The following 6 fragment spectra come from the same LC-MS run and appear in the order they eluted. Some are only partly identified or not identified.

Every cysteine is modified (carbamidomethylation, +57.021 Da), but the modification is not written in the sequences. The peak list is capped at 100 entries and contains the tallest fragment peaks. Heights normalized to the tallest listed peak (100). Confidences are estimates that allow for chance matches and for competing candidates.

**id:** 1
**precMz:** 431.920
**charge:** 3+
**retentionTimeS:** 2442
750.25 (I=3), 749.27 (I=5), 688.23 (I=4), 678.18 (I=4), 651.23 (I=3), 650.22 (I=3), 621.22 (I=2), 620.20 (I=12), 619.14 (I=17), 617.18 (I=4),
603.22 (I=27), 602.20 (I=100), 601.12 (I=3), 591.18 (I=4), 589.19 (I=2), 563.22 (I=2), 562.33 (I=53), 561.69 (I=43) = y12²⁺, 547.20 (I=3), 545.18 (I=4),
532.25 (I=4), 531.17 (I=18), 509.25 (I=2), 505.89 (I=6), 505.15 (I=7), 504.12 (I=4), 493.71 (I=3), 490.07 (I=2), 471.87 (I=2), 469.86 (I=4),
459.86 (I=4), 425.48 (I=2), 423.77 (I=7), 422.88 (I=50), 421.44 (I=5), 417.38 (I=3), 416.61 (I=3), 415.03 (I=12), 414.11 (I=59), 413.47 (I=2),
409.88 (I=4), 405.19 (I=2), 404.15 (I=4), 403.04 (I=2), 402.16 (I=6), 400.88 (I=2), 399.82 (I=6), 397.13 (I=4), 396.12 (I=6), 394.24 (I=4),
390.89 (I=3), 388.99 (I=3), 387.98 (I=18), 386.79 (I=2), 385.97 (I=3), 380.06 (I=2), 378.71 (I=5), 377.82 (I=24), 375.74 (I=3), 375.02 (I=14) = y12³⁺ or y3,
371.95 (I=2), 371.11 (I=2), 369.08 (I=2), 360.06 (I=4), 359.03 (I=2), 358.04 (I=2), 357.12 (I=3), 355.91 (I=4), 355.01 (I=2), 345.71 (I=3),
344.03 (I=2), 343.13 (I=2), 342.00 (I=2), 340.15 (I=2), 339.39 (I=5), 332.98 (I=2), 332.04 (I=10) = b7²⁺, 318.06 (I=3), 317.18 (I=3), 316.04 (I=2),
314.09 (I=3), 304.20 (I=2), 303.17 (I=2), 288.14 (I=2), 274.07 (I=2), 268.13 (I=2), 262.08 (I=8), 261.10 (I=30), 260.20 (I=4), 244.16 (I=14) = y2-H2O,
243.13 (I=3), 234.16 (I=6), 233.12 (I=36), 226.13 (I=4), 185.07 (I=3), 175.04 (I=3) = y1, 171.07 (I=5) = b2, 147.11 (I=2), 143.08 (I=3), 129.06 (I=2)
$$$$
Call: AVIAIHGGAGAISR isolated at M+1
P(correct): 99%

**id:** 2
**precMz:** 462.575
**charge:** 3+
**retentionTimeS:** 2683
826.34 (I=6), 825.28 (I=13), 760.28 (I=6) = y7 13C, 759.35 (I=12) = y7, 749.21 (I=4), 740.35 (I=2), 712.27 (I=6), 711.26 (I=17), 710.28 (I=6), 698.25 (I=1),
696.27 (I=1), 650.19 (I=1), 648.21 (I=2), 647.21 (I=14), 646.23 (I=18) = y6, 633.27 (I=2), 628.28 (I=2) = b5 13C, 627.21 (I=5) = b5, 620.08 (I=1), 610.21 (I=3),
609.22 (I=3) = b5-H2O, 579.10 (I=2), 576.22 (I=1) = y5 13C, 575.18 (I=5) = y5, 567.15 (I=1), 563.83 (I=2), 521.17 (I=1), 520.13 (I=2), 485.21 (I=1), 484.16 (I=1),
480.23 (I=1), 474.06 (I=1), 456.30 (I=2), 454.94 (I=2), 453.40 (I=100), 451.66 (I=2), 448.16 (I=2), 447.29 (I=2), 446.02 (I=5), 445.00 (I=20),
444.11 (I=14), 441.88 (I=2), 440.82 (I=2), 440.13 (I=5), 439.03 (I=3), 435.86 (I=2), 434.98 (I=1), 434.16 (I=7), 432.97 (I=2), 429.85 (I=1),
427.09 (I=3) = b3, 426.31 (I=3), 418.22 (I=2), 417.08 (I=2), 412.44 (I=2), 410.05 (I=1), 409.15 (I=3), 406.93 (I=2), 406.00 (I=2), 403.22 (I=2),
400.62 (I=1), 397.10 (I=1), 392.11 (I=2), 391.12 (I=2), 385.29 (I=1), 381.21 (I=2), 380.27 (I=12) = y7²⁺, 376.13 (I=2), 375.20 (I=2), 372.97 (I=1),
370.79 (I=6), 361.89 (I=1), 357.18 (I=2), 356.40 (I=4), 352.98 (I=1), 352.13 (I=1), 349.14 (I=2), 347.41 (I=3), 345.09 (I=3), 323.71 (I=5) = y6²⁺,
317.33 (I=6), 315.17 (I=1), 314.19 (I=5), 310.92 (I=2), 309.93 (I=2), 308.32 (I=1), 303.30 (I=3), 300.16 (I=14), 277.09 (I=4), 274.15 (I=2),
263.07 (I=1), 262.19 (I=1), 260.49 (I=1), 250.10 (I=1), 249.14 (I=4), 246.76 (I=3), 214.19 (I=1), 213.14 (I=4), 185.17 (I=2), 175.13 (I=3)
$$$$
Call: IH[+15.9949]CSILAEDAIK
P(correct): 75%

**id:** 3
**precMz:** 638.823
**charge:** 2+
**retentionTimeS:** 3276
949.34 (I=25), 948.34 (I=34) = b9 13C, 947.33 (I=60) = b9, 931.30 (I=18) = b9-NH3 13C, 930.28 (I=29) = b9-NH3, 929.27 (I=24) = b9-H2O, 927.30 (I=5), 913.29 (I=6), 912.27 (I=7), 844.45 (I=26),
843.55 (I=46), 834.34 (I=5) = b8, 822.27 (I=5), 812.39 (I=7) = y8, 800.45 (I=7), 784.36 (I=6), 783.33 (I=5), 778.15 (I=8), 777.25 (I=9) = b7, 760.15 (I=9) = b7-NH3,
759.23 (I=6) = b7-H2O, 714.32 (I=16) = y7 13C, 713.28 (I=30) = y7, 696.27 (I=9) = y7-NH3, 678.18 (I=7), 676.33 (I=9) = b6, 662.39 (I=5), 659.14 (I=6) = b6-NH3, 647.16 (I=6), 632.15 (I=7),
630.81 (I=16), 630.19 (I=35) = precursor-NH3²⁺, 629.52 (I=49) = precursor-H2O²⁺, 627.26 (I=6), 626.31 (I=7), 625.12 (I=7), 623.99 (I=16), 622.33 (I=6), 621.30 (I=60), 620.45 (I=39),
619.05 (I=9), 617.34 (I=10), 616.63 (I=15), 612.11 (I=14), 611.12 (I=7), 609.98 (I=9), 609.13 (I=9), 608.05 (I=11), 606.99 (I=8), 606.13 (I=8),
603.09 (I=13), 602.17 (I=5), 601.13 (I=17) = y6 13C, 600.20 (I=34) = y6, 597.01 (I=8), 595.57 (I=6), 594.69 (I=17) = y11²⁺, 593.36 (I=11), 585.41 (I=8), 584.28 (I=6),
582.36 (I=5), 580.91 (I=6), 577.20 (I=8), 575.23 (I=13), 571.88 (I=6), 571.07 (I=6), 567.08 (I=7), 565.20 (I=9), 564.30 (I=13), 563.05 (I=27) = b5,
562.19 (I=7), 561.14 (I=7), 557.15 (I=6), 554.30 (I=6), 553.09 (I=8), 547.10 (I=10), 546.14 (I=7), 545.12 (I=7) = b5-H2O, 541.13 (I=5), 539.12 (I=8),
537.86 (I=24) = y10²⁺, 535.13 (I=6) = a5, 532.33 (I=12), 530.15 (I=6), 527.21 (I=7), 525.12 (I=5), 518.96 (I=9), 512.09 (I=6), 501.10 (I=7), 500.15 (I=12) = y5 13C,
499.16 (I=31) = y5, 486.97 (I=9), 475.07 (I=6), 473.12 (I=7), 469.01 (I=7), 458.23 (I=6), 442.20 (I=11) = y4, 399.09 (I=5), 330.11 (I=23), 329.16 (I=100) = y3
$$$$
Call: SNM[+15.9949]DVLTGLPGR isolated at M+1
P(correct): 99%

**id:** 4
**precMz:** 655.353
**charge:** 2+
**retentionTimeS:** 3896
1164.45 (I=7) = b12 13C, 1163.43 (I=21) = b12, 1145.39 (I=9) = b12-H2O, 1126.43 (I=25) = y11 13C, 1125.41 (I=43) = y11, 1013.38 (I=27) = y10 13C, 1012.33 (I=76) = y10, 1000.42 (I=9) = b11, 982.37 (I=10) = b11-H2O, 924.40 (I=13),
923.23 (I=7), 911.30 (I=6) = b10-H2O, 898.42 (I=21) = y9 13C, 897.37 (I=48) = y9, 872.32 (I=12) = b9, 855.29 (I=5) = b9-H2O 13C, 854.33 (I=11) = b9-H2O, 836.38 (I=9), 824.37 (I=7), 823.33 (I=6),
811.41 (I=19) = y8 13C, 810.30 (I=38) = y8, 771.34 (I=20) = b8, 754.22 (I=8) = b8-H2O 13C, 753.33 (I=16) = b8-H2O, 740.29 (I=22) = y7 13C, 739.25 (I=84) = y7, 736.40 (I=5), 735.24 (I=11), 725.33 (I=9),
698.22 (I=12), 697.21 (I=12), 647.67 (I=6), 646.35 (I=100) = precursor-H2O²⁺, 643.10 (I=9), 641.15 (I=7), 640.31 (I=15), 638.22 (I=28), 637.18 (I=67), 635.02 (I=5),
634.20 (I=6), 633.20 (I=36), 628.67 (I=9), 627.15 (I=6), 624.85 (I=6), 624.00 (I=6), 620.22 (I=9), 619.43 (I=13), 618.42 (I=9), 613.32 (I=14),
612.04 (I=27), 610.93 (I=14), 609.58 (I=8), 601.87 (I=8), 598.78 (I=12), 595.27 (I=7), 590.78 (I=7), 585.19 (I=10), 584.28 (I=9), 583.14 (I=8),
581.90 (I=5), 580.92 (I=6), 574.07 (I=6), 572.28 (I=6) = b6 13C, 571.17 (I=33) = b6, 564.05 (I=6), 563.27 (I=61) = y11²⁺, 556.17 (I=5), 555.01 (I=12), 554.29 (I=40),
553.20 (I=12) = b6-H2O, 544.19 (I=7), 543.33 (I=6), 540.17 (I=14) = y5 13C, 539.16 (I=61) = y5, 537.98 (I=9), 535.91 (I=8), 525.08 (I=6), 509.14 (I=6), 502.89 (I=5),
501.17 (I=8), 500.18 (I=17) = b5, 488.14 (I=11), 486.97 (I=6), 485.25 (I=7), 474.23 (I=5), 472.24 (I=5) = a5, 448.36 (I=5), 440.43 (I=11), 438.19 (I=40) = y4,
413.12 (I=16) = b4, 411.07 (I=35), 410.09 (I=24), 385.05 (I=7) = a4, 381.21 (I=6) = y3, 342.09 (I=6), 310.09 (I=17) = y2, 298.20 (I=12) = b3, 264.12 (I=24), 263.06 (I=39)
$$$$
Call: ALLDSASITGAYK
P(correct): 99%

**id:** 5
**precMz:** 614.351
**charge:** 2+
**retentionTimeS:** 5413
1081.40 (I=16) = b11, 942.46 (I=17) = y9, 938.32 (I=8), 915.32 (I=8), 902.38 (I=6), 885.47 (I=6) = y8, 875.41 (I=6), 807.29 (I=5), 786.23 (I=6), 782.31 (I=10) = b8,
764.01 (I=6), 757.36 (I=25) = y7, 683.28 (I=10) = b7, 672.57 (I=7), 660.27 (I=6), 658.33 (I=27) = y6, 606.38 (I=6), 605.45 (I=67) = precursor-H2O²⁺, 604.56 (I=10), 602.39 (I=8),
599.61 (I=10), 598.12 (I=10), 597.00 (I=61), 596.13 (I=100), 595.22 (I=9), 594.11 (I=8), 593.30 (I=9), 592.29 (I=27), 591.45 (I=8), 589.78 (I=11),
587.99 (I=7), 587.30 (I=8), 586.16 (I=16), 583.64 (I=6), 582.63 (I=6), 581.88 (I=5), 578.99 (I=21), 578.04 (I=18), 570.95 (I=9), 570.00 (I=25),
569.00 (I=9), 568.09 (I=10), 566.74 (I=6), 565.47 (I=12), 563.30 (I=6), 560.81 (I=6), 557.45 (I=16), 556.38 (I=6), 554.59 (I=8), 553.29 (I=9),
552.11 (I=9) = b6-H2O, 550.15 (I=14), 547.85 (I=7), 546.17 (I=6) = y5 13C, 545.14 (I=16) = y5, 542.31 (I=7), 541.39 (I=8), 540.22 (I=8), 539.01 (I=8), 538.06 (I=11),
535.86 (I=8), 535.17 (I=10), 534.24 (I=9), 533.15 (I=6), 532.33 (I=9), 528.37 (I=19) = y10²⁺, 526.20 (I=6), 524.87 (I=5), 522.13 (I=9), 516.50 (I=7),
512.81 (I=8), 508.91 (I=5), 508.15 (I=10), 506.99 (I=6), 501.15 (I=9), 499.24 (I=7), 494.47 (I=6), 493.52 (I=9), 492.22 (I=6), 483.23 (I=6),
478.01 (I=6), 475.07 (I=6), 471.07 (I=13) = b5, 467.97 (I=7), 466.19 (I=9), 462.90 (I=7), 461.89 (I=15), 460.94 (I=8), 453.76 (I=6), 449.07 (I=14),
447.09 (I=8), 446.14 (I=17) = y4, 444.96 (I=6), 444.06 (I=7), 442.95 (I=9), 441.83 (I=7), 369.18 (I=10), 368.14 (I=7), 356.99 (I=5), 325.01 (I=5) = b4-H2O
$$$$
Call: GDLGQVLVDAIK
P(correct): 99%

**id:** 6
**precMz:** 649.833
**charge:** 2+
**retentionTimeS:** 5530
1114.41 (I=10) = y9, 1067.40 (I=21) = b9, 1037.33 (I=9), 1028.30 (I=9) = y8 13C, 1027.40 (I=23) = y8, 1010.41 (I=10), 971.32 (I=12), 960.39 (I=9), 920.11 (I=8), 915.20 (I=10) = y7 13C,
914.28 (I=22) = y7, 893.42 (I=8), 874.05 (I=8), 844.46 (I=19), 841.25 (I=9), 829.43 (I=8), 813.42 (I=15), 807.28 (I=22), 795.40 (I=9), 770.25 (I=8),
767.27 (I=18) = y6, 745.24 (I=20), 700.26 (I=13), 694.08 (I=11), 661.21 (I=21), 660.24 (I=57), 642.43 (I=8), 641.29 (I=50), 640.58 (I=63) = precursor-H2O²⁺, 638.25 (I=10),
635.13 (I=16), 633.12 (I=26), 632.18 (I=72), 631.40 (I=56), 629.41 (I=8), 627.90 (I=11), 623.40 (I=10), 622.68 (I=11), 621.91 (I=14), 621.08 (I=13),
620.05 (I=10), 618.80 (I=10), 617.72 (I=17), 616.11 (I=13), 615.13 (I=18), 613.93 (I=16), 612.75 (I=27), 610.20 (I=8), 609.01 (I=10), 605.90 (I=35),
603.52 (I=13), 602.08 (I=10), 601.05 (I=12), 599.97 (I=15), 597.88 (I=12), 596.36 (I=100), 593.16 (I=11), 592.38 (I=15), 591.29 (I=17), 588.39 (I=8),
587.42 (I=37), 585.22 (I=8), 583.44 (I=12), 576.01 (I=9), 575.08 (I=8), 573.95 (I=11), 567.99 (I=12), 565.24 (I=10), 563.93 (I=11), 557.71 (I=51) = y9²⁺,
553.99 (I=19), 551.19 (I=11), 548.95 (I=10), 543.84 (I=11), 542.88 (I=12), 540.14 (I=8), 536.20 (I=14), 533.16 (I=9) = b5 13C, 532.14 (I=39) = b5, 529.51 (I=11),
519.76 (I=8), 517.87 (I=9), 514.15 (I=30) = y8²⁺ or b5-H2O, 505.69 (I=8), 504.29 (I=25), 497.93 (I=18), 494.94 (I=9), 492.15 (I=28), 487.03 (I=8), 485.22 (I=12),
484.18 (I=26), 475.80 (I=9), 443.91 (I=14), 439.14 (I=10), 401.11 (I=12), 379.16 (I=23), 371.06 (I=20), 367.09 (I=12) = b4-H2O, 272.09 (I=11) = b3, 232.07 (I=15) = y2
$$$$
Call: ALSLFCVIM[+31.9898]GR
P(correct): 85%

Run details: The specimen is from Escherichia coli. In vitro reduction of oxidized formylated substrate by MsrA or MsrB; peptides analysed on a 30 cm C18 nanoLC column with an Easy nLC-1200 coupled to an Orbitrap Fusion Lumos, positive mode, data-dependent acquisition with CID ion-trap MS2. Sample details: method: C18 nanoLC, Orbitrap Fusion Lumos, positive mode, DDA CID. Proteolysis: trypsin. Fragmentation used: CID. Fragment m/z values are accurate only to about 0.5.